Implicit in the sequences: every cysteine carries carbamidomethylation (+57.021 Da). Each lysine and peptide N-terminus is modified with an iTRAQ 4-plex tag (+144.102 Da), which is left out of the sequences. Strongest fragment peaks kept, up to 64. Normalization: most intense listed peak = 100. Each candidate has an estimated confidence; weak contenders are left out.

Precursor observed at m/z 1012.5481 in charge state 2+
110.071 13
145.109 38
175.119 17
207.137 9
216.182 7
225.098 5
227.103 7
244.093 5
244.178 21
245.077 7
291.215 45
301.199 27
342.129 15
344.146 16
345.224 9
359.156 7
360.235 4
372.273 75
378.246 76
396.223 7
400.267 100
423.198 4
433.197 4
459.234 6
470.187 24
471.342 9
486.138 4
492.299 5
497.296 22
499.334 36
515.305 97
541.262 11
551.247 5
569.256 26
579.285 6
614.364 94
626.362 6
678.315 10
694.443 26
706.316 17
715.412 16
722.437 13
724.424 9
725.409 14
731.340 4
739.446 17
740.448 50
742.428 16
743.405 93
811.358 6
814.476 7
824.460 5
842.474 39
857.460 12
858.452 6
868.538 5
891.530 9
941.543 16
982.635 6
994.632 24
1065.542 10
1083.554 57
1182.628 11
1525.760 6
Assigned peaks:
* 291.215 = y1 +K
* 378.246 = y2 +S
* 515.305 = y3 +H
* 742.428 = y5 +QV
* 857.460 = y6 +D
* 1083.554 = y8 +PE
* 1182.628 = y9 +V
* 1525.760 = y12 +DEV
* 244.178 = b1 +V
* 301.199 = b2 +G
* 400.267 = b3 +V
* 499.334 = b4 +V
* 614.364 = b5 +D
* 743.405 = b6 +E
* 842.474 = b7 +V
* 941.543 = b8 +V
* 360.235 = y2-H2O
* 497.296 = y3-H2O
* 724.424 = y5-H2O
* 1065.542 = y8-H2O
* 824.460 = b7-H2O
* 216.182 = a1
* 372.273 = a3
* 471.342 = a4
* 715.412 = a6
* 814.476 = a7
* 225.098 = internal-HS
* 227.103 = internal-PE
* 244.093 = internal-DQ
* 245.077 = internal-DE
* 342.129 = internal-PED
* 344.146 = internal-VDE
* 470.187 = internal-PEDQ
* 569.256 = internal-PEDQV
* 706.316 = internal-PEDQVH
* 110.071 = imm. H
* 145.109 = whole tag
Match: VGVVDEVVPEDQVHSK
Chance of being right: 0.99
PTMs: only the fixed ones
Elemental formula: C83[13C]6H146N22[15N]2O29
Theoretical neutral mass: 2023.0830 Da
Error: -0.6 ppm
Matched intensity: 79%
Cleavages seen: 13 of 15
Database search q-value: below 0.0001
Source protein: Enoyl-CoA delta isomerase 1, mitochondrial (Eci1, P42125)
Location: 207-222

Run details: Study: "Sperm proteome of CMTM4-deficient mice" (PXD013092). The sample analysed here came from Mus musculus. Conditions of this sample: material: sperm; itraq mix: Cmtm4 knockout and wild type. Proteins were proteolysed with trypsin. Acquisition was done on Q Exactive.